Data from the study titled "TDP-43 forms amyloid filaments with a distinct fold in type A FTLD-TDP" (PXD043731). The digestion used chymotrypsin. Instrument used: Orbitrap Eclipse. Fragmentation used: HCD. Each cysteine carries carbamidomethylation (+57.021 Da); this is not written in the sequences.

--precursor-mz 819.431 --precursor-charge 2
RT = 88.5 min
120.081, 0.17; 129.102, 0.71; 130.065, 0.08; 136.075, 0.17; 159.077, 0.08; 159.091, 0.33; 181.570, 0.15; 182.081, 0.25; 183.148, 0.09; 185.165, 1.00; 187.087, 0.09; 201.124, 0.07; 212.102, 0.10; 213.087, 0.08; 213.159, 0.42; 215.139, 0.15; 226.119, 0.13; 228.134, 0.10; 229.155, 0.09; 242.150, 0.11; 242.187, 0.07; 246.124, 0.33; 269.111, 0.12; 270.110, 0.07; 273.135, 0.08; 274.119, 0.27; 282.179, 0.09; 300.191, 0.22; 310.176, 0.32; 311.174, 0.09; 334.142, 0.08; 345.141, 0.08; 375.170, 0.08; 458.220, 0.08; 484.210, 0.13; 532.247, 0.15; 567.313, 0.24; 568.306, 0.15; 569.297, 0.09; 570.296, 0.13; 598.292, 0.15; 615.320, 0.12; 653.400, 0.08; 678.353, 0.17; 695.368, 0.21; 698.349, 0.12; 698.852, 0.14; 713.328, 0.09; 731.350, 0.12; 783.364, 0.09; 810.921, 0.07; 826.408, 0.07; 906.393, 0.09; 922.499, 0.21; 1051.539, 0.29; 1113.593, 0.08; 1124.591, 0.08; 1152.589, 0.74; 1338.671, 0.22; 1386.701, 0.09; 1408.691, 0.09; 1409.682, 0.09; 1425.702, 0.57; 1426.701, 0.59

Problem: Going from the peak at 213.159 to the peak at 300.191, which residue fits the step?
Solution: With a residue mass of 87.032, serine (S) matches the gap of 87.032.

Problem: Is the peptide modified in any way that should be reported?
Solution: No reportable modification.

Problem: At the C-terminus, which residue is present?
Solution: Tyrosine, Y.

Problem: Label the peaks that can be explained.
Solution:
ion	m/z
imm(Y)	136.075
imm(W)	159.091
y1	182.081
a2	185.165
int(SI)	201.124
b2	213.159
int(NI)	228.134
int(IQ)	242.150
int(IK)	242.187
int(SW-CO)	246.124
int(SW)	274.119
b3-H2O	282.179
b3	300.191
y2	310.176
int(TEN)	345.141
y5	567.313
y6	695.368
b6-H2O	698.349
precursor-NH3^2+	810.921
y8	922.499
y9	1051.539
y10	1152.589
y11	1338.671
y12	1425.702
y12 isotope	1426.701

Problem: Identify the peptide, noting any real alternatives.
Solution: LVSWTENIQGSIKY (0.99)